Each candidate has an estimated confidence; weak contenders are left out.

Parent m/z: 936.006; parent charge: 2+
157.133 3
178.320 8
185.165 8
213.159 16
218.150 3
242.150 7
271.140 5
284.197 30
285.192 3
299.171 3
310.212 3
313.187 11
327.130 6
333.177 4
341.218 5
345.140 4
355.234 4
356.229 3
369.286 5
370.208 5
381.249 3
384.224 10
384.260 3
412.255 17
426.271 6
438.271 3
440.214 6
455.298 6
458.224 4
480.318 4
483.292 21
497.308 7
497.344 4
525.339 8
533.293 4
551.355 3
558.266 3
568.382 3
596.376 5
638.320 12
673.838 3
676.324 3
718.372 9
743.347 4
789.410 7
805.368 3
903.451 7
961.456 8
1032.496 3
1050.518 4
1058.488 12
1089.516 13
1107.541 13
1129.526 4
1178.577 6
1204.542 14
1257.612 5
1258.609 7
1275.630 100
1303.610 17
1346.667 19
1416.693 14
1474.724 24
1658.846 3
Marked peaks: 218.150 y2 +AK, 333.177 y3 +D, 533.293 y5 +SI, 718.372 y7 +GQ, 789.410 y8 +A, 903.451 y9 +N, 1050.518 y10 +F, 1107.541 y11 +G, 1178.577 y12 +A, 1275.630 y13 +P, 638.320 y13^2, 1346.667 y14 +A, 673.838 y14^2, 1474.724 y16 +GA, 1658.846 y18 +AI, 213.159 b2 +IV, 284.197 b3 +A, 525.339 b6 +IGA, 596.376 b7 +A, 1257.612 y13-H2O, 1258.609 y13-NH3, 185.165 a2, 497.344 a6, 568.382 a7, 242.150 internal-AIG, 313.187 internal-AIGA, 341.218 internal-VAIG, 558.266 internal-PAGFNA
Sequences that fit: {"IVAIGAAPAGFNAGQSIDAK": "very strong"}
Modified residues: none
Chemical formula: C83H135N23O26
Monoisotopic mass: 1869.9949 Da
Cleavages seen: 14 of 19
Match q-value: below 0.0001
Neutral mass: 1869.997 Da

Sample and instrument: Sample conditions: organism: Homo sapiens; method: Orbitrap Fusion Lumos, trypsin digest, EThcD. Cleaved with trypsin. Fragmentation was done with HCD.